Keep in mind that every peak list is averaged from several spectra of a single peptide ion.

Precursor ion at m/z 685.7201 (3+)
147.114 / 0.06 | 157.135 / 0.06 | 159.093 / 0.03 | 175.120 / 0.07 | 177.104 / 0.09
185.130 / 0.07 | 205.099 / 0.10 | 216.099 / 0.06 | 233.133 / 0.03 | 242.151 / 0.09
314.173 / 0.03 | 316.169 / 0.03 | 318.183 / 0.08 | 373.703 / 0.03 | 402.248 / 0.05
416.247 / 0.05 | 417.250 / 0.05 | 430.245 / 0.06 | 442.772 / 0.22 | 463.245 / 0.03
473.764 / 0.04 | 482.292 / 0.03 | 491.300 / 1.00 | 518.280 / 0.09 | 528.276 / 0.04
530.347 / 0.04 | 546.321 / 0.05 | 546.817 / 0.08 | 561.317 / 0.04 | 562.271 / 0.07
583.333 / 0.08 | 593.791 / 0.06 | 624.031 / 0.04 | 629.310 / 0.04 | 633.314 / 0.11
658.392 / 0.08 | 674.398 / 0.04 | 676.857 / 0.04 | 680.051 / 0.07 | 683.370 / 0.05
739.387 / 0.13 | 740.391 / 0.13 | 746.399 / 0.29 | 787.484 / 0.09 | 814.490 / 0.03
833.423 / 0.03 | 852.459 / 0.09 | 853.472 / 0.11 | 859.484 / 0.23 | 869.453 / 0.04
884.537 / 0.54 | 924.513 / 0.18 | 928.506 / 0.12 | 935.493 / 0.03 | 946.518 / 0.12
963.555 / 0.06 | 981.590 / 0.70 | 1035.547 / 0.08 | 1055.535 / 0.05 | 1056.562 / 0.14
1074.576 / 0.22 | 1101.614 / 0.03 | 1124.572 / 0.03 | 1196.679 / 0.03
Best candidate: GGAPAHAALLSQPPGSLKGGLR
Estimated confidence: high
Formula: C90H151N29O26
Calculated mass: 2054.1385 Da
Backbone bonds with an ion: 12 of 21
Taxon: Escherichia coli
Stretches of unproven order: G1-A3, P4-A7, G15-L17, G19-L21
Peak assignments:
147.114 / 0.06 (none) | 157.135 / 0.06 (int AL-CO) | 159.093 / 0.03 (none) | 175.120 / 0.07 (y1) | 177.104 / 0.09 (none)
185.130 / 0.07 (int AL) | 205.099 / 0.10 (none) | 216.099 / 0.06 (int SQ) | 233.133 / 0.03 (none) | 242.151 / 0.09 (none)
314.173 / 0.03 (none) | 316.169 / 0.03 (none) | 318.183 / 0.08 (none) | 373.703 / 0.03 (b9++) | 402.248 / 0.05 (y4)
416.247 / 0.05 (none) | 417.250 / 0.05 (none) | 430.245 / 0.06 (b10++) | 442.772 / 0.22 (y9++) | 463.245 / 0.03 (none)
473.764 / 0.04 (b11++) | 482.292 / 0.03 (y10-H2O++) | 491.300 / 1.00 (y10++) | 518.280 / 0.09 (none) | 528.276 / 0.04 (none)
530.347 / 0.04 (y5) | 546.321 / 0.05 (y11-H2O++) | 546.817 / 0.08 (y11-NH3++) | 561.317 / 0.04 (int PAHAAL) | 562.271 / 0.07 (b7)
583.333 / 0.08 (none) | 593.791 / 0.06 (none) | 624.031 / 0.04 (y19+++) | 629.310 / 0.04 (none) | 633.314 / 0.11 (b8)
658.392 / 0.08 (none) | 674.398 / 0.04 (none) | 676.857 / 0.04 (none) | 680.051 / 0.07 (precursor-NH3+++) | 683.370 / 0.05 (none)
739.387 / 0.13 (none) | 740.391 / 0.13 (none) | 746.399 / 0.29 (b9) | 787.484 / 0.09 (y8) | 814.490 / 0.03 (none)
833.423 / 0.03 (none) | 852.459 / 0.09 (none) | 853.472 / 0.11 (none) | 859.484 / 0.23 (b10) | 869.453 / 0.04 (none)
884.537 / 0.54 (y9) | 924.513 / 0.18 (none) | 928.506 / 0.12 (b11-H2O) | 935.493 / 0.03 (none) | 946.518 / 0.12 (b11)
963.555 / 0.06 (none) | 981.590 / 0.70 (y10) | 1035.547 / 0.08 (none) | 1055.535 / 0.05 (none) | 1056.562 / 0.14 (b12-H2O)
1074.576 / 0.22 (b12) | 1101.614 / 0.03 (none) | 1124.572 / 0.03 (none) | 1196.679 / 0.03 (y12)

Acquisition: Sample organism: Escherichia coli. Fragmented using HCD.